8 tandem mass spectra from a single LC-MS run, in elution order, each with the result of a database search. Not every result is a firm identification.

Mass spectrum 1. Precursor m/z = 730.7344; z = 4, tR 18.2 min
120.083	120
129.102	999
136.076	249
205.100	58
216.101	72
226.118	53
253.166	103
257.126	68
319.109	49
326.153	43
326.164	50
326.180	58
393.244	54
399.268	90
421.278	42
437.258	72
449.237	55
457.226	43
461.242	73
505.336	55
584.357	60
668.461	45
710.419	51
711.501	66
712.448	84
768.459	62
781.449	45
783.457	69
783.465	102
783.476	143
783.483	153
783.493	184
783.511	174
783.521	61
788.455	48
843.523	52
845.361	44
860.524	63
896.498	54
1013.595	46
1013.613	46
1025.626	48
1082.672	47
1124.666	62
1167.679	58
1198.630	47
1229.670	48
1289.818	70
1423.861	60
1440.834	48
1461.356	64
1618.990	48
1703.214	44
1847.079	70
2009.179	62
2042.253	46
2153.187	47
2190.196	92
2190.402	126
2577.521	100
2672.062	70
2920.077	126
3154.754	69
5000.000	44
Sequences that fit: unknown

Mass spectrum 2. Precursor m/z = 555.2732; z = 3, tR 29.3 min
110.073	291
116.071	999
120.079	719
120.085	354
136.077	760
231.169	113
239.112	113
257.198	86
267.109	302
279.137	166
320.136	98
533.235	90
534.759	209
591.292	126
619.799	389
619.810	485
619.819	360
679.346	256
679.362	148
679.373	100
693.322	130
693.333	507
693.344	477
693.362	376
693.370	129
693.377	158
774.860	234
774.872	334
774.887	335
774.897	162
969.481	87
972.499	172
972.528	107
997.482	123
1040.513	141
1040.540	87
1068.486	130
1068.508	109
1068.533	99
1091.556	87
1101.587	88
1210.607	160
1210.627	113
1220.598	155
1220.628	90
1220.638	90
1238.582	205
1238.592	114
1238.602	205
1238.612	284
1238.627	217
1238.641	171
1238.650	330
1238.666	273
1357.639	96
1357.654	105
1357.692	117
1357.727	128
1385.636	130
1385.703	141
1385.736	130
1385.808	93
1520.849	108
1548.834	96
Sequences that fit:
1. HEATLRCWALGFYP: 99%
Monoisotopic mass: 1662.7977 Da
Intensity explained: 46%
Order not shown by the fragments: H1-E2, A3-W8
Peak annotations: y1 (116.07), Y immonium (136.08), F immonium (120.08), b11^2 (619.81), b12^2 (693.34), b13^2 (774.87), b2 (267.11), H immonium (110.07), b11 (1238.61), b9^2 (534.76), y2 (279.14), b11-H2O (1220.60), b12 (1385.70), a9 (1040.51), b10^2 (591.29), b8 (997.48), a12 (1357.69), a11 (1210.63), a2 (239.11), b9 (1068.51), b3-H2O (320.14), a8 (969.48)

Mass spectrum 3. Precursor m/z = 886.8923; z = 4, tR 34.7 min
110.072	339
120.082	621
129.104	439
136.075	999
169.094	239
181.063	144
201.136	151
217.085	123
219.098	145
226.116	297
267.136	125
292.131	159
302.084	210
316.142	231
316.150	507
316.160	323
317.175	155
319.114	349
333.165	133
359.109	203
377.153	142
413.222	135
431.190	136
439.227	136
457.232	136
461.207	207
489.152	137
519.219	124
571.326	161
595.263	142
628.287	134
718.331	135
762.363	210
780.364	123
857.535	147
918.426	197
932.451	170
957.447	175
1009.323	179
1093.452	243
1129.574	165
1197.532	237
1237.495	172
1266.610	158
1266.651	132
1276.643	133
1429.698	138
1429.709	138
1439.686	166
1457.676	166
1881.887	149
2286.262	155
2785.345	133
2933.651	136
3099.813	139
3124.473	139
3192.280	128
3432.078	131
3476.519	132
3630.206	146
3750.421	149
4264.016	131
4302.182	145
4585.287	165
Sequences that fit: unassigned

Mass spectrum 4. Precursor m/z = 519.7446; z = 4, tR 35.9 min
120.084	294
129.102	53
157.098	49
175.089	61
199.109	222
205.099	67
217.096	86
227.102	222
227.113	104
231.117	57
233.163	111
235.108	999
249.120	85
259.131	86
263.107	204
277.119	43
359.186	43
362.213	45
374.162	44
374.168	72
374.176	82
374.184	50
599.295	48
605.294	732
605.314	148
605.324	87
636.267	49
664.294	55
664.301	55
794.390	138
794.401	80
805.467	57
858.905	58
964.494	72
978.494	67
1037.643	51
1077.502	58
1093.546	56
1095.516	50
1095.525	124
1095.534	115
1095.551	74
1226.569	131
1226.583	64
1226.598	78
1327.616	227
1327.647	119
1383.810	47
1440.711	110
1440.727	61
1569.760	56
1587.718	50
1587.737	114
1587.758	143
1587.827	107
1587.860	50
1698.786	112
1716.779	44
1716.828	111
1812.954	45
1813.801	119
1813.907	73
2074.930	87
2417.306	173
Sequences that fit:
1. DFPEFLTMMARKMKDTD: 99%
Monoisotopic mass: 2074.9526 Da
Intensity explained: 57%
From protein: Calmodulin-1 (CALM1, P0DP23)
Order not shown by the fragments: D1-F2, A10-D17
Peak annotations: a2 (235.11), y15^3 (605.29), y11 (1327.62), internal-PE-CO (199.11), internal-PE (227.10), b2 (263.11), y13 (1587.76), y13^2 (794.39), y10 (1226.57), y9 (1095.53), y14-H2O (1698.79), y14 (1716.83), y12 (1440.71), internal-EF-CO (249.12), y15 (1813.91), internal-FPE (374.17), y8 (964.49), y14^2 (858.91), y9-H2O (1077.50), y13-H2O (1569.76), y11^2 (664.30), b5 (636.27), internal-FLT (362.21), internal-EF (277.12), internal-MAR (359.19)

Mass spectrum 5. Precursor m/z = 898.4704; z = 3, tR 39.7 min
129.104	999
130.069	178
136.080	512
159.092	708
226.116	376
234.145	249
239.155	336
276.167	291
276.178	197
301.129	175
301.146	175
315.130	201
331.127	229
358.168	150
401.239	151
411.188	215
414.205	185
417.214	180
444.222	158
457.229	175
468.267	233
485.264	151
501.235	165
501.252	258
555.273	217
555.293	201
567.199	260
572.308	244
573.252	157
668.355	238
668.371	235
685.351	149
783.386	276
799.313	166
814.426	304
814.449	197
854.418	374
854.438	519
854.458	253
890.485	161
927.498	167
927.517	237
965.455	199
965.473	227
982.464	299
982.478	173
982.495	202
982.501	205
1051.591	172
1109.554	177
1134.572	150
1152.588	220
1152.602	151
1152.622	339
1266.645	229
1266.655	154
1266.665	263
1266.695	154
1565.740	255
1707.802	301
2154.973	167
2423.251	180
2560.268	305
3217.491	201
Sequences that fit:
1. LKSQDLELSWNLNGLQADLSSFKS: 90%
Monoisotopic mass: 2692.3708 Da
Intensity explained: 31%
From protein: Low affinity immunoglobulin epsilon Fc receptor (FCER2, P06734)
Order not shown by the fragments: L1-D5, L6-E7, S9-L12, G14-L15, S20-F22, K23-S24
Peak annotations: W immonium (159.09), y4-NH3^2 (226.12), y8 (854.42), b7 (814.43), y7 (783.39), internal-LSWN (501.25), y2 (234.15), b5 (572.31), y6 (668.36), b8 (927.52), y12 (1266.65), internal-SQD (331.13), y11 (1152.59), y5 (555.27), internal-QAD (315.13), y9-NH3 (965.46), y9 (982.48), y11-H2O (1134.57)

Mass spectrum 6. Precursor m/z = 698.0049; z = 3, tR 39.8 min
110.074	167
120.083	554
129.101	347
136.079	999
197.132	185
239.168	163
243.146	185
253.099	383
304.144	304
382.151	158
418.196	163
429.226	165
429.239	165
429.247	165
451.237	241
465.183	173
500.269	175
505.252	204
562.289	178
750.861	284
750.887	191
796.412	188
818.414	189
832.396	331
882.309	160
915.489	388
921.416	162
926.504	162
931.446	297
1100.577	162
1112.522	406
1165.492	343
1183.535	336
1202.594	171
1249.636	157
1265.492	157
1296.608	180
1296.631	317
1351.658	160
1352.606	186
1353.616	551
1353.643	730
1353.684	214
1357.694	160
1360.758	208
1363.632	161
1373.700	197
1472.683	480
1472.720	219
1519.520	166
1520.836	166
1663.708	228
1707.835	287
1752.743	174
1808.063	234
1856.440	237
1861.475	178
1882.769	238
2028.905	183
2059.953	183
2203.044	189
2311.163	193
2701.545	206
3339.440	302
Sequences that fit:
1. DHEATLRCWALGFYPAEI: 90%
Monoisotopic mass: 2090.9884 Da
Intensity explained: 36%
Order not shown by the fragments: D1-H2, A4-W9, P15-I18
Peak annotations: Y immonium (136.08), b12 (1353.64), F immonium (120.08), b9 (1112.52), b2 (253.10), b10-H2O (1165.49), b10 (1183.54), b14^2 (832.40), b13^2 (750.86), b14 (1663.71), y7 (796.41), y2-H2O (243.15), b11 (1296.61), H immonium (110.07), y13-H2O (1520.84), y4 (429.24), b3 (382.15)

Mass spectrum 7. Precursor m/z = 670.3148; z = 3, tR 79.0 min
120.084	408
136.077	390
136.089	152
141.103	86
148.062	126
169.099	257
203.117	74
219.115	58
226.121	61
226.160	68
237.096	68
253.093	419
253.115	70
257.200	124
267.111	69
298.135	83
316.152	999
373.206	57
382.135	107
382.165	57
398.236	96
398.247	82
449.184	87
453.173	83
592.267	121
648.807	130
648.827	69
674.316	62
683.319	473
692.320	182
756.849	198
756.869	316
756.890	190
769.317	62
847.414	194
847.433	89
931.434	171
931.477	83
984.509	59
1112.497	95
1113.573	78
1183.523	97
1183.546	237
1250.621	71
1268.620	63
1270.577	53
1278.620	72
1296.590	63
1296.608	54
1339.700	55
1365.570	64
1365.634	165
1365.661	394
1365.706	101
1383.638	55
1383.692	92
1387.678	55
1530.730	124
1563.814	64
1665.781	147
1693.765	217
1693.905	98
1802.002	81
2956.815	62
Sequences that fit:
1. VTDYFSKLHMGSVAYSCT: 60%
Peak annotations: b3 (316.15), y13-H2O^2 (683.32), Y immonium (136.08), y15 (1693.77), y14-H2O^2 (756.85), y13^2 (692.32), y13-H2O (1365.63), y12^2 (648.81), y14 (1530.73), b3-H2O (298.14), y12-H2O (1278.62), y8-H2O (769.32), y13 (1383.64), y12 (1296.61)

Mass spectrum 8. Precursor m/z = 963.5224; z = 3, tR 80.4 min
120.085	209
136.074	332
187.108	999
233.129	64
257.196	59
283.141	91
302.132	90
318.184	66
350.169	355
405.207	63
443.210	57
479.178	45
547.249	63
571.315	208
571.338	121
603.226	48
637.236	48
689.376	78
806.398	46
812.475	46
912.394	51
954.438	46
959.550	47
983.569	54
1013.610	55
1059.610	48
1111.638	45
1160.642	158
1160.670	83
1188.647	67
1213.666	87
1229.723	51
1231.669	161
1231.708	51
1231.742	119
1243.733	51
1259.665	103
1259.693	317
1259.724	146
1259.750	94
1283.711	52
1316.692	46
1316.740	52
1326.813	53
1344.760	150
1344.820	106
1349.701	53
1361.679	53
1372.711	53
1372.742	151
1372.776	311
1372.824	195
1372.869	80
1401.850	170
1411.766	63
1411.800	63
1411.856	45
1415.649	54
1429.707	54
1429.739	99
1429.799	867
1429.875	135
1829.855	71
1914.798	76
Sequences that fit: not identified

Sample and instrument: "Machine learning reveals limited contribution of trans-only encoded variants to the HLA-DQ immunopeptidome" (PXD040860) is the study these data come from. Origin (species): Homo sapiens. HLA-DQ-bound peptides were purified with an HLA-DQ-specific antibody from 16 HLA-homozygous B lymphoblastoid cell lines covering 14 frequent HLA-DQ molecules. The data were used to train and evaluate a peptide presentation predictor and to test whether trans-only HLA-DQ alpha/beta variants contribute to the HLA-DQ immunopeptidome. Each cell line's eluate was fractionated by reversed-phase HPLC, and each fraction was run separately. Experimental condition: run type: fraction series; strain: IHW09004; material: HLA-homozygous B lymphoblastoid cells; medium: RPMI with 15% fetal bovine serum and sodium pyruvate; extract: HLA-DQ-bound peptides (SPVL3 antibody affinity eluate); fraction: RP-HPLC fraction 26. Proteolytic digestion was not part of the sample preparation. Mass spectrometer: TripleTOF 5600.